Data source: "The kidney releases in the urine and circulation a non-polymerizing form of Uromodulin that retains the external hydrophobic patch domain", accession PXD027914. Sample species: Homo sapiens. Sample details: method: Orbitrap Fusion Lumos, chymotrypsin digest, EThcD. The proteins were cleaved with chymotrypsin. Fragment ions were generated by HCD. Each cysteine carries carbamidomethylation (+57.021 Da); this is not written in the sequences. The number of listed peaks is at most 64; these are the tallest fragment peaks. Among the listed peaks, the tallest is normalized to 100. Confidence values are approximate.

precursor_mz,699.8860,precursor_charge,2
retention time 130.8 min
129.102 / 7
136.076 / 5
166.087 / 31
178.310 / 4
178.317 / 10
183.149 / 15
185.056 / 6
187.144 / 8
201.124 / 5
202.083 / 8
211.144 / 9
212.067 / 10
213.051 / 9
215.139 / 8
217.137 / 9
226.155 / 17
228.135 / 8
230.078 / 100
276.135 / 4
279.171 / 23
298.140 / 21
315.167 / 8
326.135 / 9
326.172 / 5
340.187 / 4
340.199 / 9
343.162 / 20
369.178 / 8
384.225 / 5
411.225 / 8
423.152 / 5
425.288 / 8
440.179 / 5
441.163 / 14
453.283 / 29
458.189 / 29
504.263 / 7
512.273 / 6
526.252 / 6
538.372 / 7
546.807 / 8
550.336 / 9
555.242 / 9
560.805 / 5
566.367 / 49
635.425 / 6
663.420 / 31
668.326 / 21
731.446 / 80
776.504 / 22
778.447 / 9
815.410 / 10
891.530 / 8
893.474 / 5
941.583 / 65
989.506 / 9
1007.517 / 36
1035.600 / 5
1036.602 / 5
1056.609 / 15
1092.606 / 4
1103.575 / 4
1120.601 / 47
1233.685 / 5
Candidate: DNLDPIPKNILF (high)
Elemental formula: C65H103N15O19; Monoisotopic mass: 1397.7555 Da; Precursor error: +1.4 ppm; Matched intensity: 78%; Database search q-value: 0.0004; Species: Homo sapiens; Precursor neutral mass: 1397.757 Da
Ions assigned: 166.087 = y1, 279.171 = y2, 731.446 = y6, 941.583 = y8, 1056.609 = y9, 230.078 = b2, 343.162 = b3, 458.189 = b4, 555.242 = b5, 668.326 = b6, 893.474 = b8, 1007.517 = b9, 504.263 = b9^2, 1120.601 = b10, 560.805 = b10^2, 1233.685 = b11, 212.067 = b2-18, 213.051 = b2-17, 326.135 = b3-17, 440.179 = b4-18, 441.163 = b4-17, 989.506 = b9-18, 1103.575 = b10-17, 202.083 = a2, 315.167 = a3, 1092.606 = a10, 183.149 = int(PI-28), 211.144 = int(PI), 226.155 = int(PK), 228.135 = int(NL), 326.172 = int(LDP), 340.199 = int(PKN), 453.283 = int(IPKN), 550.336 = int(PIPKN), 566.367 = int(PKNIL), 663.420 = int(PIPKNI)